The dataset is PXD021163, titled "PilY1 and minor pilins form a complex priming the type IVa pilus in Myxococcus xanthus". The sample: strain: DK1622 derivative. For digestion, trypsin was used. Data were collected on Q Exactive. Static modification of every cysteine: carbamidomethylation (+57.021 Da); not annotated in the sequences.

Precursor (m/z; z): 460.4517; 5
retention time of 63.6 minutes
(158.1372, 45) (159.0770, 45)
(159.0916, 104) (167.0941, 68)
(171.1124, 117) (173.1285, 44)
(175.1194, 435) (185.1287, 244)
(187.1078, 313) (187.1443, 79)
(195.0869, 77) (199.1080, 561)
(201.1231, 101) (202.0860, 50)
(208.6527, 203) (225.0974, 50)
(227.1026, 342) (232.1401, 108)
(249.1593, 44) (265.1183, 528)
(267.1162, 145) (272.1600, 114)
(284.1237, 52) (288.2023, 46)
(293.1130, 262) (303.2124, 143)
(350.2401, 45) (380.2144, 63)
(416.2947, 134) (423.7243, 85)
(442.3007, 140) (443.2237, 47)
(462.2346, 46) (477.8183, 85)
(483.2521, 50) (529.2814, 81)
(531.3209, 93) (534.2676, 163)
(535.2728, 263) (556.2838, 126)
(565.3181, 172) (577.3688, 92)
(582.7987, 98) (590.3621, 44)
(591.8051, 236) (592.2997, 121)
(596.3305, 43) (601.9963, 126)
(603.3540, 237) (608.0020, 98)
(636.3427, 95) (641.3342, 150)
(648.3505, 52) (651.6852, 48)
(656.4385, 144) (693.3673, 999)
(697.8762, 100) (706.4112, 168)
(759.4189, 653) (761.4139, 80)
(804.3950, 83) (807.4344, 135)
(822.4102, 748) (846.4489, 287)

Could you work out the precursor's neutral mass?
2297.222 Da; that is (m/z − 1.00728) times 5.

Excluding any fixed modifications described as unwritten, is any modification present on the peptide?
Modifications to report: none.

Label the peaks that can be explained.
175.1194 is y1, 303.2124 is y2, 416.2947 is y3, 208.6527 is y3++, 531.3209 is y4, 759.4189 is y6, 380.2144 is y6++, 846.4489 is y7, 423.7243 is y7++, 556.2838 is y10++, 591.8051 is y11++, 641.3342 is y12++, 697.8762 is y13++, 608.0020 is y17+++, 185.1287 is b2, 483.2521 is y8-H2O++, 582.7987 is y11-H2O++, 761.4139 is b15-H2O++

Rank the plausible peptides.
- AIYEEGLKLVAAGHSPMDLKR: 0.99